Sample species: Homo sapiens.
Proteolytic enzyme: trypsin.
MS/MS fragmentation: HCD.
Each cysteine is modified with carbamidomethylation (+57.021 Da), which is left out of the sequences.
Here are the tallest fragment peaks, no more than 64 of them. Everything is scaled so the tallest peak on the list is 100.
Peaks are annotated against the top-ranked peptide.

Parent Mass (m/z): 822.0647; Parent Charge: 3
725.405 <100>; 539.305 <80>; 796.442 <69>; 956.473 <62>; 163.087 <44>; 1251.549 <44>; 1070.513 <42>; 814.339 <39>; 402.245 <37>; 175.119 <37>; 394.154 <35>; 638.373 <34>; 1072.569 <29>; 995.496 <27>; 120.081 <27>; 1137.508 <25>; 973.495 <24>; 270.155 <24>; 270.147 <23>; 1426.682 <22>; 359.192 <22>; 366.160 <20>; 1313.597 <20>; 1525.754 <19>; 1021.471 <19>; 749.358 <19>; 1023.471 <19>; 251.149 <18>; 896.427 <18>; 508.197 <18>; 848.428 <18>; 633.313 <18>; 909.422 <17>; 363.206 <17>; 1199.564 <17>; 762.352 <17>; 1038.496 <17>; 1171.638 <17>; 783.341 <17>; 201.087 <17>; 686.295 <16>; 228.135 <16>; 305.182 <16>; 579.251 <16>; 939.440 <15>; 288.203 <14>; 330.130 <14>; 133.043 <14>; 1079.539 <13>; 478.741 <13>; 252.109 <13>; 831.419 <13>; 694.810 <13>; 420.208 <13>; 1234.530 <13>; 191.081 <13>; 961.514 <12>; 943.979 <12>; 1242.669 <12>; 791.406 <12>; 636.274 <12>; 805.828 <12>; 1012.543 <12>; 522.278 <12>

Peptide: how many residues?
It has 21 residues.

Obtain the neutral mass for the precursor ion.
It comes to 2463.172 Da, via (m/z − 1.00728) × 3.

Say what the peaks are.
m/z 175.12: y_1 +R
m/z 288.20: y_2 +L
m/z 402.25: y_3 +N
m/z 539.31: y_4 +H
m/z 270.16: y_4^2
m/z 638.37: y_5 +V
m/z 725.41: y_6 +S
m/z 363.21: y_6^2
m/z 796.44: y_7 +A
m/z 956.47: y_8 +C
m/z 478.74: y_8^2
m/z 1070.51: y_9 +N
m/z 1199.56: y_10 +E
m/z 1313.60: y_11 +N
m/z 1426.68: y_12 +L
m/z 1525.75: y_13 +V
m/z 191.08: b_1 +[+43.0058]-F
m/z 939.44: b_8
m/z 1038.50: b_9 +V
m/z 633.31: b_11^2 +LN
m/z 522.28: y_4-17
m/z 1021.47: b_9-17
m/z 163.09: a_1
m/z 228.14: int(LN)
m/z 251.15: int(HL)
m/z 252.11: int(HN)
m/z 579.25: int(PDTQH)
m/z 120.08: Imm-F
m/z 133.04: Imm-C(cam)

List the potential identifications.
[+43.0058]-FGPDTQHLVLNENCASVHNLR
Estimated confidence: 99%
Also possible: n/a

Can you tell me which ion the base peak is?
m/z 725.405 corresponds to y_6, i.e. the last 6 residues (SVHNLR), charge 1+.

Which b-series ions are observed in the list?
b1, b8, b9 and b11.

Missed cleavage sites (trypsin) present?
No.